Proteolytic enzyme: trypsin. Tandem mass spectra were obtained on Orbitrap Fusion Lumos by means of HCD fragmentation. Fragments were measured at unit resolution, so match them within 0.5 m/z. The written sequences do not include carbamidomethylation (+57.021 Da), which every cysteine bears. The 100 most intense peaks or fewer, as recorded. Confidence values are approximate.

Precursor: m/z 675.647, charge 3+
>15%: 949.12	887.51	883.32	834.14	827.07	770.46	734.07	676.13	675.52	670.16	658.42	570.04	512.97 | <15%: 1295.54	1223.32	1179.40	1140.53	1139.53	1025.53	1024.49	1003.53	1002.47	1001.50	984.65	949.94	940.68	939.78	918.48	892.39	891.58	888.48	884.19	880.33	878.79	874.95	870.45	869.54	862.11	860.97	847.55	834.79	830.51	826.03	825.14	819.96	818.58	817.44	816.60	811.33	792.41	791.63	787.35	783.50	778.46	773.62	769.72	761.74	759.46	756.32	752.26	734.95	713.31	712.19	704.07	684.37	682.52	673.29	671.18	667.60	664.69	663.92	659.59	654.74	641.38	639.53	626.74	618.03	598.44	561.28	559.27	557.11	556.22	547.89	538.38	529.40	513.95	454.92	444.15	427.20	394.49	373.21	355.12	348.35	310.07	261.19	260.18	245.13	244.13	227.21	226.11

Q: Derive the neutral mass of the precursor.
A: Evaluating 3 × (m/z − 1.00728) gives 2023.919 Da.

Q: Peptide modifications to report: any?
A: None.

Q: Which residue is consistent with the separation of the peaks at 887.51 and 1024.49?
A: The spacing comes out at 136.98. That corresponds to histidine (H), residue mass 137.06.

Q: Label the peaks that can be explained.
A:
y2: 260.18
y6: 658.42
y8: 830.51
y9: 887.51
y10: 1024.49
y10++: 512.97
y11: 1139.53
y15++: 734.07
y16++: 791.63
y17++: 827.07
y18++: 891.58
y19++: 949.12
b2: 244.13
b3: 373.21
b5: 559.27
b7: 673.29
b8: 787.35
b10: 1001.50
b11++: 570.04
b12++: 598.44
b13++: 626.74
b14++: 684.37
b17++: 834.14
b18++: 883.32
y6-NH3: 641.38
y7-NH3: 756.32
b2-H2O: 226.11
b4-NH3: 427.20
y9-H2O or b9-NH3: 869.54
y6 M+1: 659.59
y9 M+1: 888.48
y10 M+1: 1025.53
y11 M+1: 1140.53

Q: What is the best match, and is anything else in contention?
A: KDEADGGNVDHGGDGNQVIK
Certainty: high